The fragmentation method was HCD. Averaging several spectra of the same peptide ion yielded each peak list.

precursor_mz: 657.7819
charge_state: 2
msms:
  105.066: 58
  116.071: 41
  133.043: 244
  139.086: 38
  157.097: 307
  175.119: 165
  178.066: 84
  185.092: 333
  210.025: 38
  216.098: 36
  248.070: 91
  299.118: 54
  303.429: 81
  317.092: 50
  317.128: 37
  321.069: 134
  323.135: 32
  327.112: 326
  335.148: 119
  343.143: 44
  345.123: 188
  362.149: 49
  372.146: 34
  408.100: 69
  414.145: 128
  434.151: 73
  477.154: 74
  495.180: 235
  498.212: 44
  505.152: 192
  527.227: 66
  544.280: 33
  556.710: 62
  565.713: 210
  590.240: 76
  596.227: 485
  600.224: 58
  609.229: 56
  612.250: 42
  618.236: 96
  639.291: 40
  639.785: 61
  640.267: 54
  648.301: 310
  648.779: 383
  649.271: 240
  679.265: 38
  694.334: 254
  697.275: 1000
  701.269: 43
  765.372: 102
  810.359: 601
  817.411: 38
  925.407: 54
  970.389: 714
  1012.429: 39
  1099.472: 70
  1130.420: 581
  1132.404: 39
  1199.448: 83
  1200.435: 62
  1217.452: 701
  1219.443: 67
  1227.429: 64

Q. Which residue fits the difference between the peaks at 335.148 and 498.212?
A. The separation is 163.064, consistent with tyrosine (Y) at residue mass 163.063.

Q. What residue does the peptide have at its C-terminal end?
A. Arginine (R).

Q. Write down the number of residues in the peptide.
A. 11 residues.

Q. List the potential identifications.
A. QSSSC(cam)APVYC(cam)R
Match confidence: 0.99
Other candidates: none found

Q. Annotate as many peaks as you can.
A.
| m/z | ion |
|---|---|
| 133.043 | immonium C(cam) |
| 175.119 | y1 |
| 216.098 | b2 |
| 335.148 | y2 |
| 372.146 | b4-H2O |
| 498.212 | y3 |
| 648.779 | p-H2O++ |
| 649.271 | p-NH3++ |
| 694.334 | y5 |
| 765.372 | y6 |
| 925.407 | y7 |
| 1012.429 | y8 |
| 1099.472 | y9 |

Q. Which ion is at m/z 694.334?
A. The signal at m/z 694.334 is annotated y5: the last 5 residues (PVYCR), charge 1+.

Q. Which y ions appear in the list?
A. y1, y2, y3, y5, y6, y7, y8 and y9.

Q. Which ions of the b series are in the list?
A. b2.